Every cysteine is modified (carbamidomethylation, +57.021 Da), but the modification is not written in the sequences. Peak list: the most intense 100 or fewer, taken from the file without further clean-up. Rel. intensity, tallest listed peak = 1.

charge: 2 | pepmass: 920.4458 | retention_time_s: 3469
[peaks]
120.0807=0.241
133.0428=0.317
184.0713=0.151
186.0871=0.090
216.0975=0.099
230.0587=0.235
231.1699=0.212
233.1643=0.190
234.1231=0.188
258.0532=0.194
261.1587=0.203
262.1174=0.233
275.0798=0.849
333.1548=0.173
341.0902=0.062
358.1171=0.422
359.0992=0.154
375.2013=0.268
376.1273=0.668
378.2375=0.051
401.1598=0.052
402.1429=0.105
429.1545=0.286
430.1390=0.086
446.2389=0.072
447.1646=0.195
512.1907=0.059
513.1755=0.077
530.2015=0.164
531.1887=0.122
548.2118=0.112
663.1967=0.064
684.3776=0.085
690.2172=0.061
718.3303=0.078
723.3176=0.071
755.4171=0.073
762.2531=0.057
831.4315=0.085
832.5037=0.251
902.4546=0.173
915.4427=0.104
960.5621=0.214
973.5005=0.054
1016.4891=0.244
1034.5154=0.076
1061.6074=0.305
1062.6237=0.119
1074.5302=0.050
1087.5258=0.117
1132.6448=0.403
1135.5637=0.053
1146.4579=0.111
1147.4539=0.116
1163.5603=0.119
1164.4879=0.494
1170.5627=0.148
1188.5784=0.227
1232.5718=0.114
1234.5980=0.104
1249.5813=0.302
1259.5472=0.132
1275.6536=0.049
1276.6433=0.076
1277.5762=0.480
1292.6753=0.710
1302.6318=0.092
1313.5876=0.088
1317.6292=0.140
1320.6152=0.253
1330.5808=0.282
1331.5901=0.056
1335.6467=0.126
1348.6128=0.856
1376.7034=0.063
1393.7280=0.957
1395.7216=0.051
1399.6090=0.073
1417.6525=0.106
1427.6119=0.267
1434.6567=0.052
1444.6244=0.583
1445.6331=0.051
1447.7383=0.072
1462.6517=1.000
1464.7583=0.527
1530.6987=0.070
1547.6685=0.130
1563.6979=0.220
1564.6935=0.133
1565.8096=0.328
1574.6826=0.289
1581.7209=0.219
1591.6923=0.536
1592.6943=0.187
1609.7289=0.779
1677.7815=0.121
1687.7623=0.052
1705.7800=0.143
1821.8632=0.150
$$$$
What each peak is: 120.0807 -> F immonium; 133.0428 -> a1; 186.0871 -> internal AN; 216.0975 -> internal NT; 231.1699 -> y2; 233.1643 -> internal FL-CO; 234.1231 -> internal NF-CO; 258.0532 -> b2-NH3; 261.1587 -> internal FL; 262.1174 -> internal NF; 275.0798 -> b2; 333.1548 -> internal ANF; 358.1171 -> b3-H2O; 359.0992 -> b3-NH3; 375.2013 -> internal NFL; 376.1273 -> b3; 378.2375 -> y3; 429.1545 -> b4-H2O; 430.1390 -> b4-NH3; 446.2389 -> internal LANF; 447.1646 -> b4; 530.2015 -> b5-H2O; 531.1887 -> b5-NH3; 548.2118 -> b5; 723.3176 -> b13-NH3^2; 762.2531 -> b7-NH3; 831.4315 -> y15-H2O^2; 832.5037 -> y7; 960.5621 -> y8; 1061.6074 -> y9; 1132.6448 -> y10; 1147.4539 -> b10-NH3; 1164.4879 -> b10; 1249.5813 -> a11; 1275.6536 -> y11-NH3; 1277.5762 -> b11; 1292.6753 -> y11; 1320.6152 -> a12; 1348.6128 -> b12; 1376.7034 -> y12-NH3; 1393.7280 -> y12; 1434.6567 -> a13; 1447.7383 -> y13-NH3; 1462.6517 -> b13; 1464.7583 -> y13; 1565.8096 -> y14; 1581.7209 -> a14; 1609.7289 -> b14; 1705.7800 -> b15-NH3
ID: CNTATCATQRLANFLV (firm, 99%)
PTMs: only the fixed ones | Theoretical neutral mass: 1838.8767 Da | Precursor mass error: +0.2 ppm | Cleavages seen: 13 of 15 | Observed mass: 1838.877 Da | Order taken from the database: C1-N2, L15-V16

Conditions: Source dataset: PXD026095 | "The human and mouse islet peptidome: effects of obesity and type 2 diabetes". Species in the dataset: Homo sapiens and Mus musculus. Proteolytic digestion was not part of the sample preparation. MS instrument: Q Exactive.